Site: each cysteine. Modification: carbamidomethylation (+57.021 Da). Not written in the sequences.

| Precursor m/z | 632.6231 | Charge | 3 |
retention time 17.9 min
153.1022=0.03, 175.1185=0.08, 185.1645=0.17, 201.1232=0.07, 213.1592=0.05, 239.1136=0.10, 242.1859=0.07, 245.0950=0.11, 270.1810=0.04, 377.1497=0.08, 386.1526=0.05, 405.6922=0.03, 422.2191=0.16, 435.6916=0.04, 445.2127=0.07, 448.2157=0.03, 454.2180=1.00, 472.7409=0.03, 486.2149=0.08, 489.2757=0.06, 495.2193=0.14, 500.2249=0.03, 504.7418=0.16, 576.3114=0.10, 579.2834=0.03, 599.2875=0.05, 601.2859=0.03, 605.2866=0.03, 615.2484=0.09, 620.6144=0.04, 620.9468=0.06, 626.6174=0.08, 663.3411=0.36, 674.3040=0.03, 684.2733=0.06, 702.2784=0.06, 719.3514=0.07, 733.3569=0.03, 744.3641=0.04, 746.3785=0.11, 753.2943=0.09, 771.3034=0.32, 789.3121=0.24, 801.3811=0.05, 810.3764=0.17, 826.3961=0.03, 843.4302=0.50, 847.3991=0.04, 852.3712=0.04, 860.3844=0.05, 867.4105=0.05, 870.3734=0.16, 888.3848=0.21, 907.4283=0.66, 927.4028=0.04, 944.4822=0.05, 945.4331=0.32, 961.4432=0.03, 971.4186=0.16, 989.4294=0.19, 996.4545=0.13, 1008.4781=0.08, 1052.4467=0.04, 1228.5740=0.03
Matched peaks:
y1: 175.1185
y4: 489.2757
y5: 576.3114
y6: 663.3411
y7: 810.3764
y7 2+: 405.6922
y8: 907.4283
y8 2+: 454.2180
y9: 1008.4781
y9 2+: 504.7418
b2: 239.1136
b4: 500.2249
b5: 615.2484
b6: 702.2784
b7: 789.3121
b8: 888.3848
b9: 989.4294
b9 2+: 495.2193
y7-CH4SO: 746.3785
y8-CH4SO: 843.4302
y8-CH4SO 2+: 422.2191
y8-H2O 2+: 445.2127
y9-CH4SO: 944.4822
y9-CH4SO 2+: 472.7409
b6-H2O: 684.2733
b7-H2O: 771.3034
b7-H2O 2+: 386.1526
b8-H2O: 870.3734
b8-H2O 2+: 435.6916
b9-H2O: 971.4186
b9-H2O 2+: 486.2149
b16-H2O 2+: 852.3712
a8: 860.3844
prec-H2O 3+: 626.6174
int. VT: 201.1232
int. PM(ox): 245.0950
Top hit: HTFNDSSVTPM(ox)SSSQVR [near certain, 99%]
Modified residues: oxidation on M11
Calculated mass: 1894.8479 Da
Precursor mass error: -0.2 ppm
Backbone bonds with an ion: 12 of 16

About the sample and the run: The sample is from Homo sapiens. Sample conditions: run type: fraction series; strain: Jurkat; material: cell lysate; extract: ubiquitinated peptides (COFRADIC enrichment); method: Q Exactive. Ions fragmented via HCD.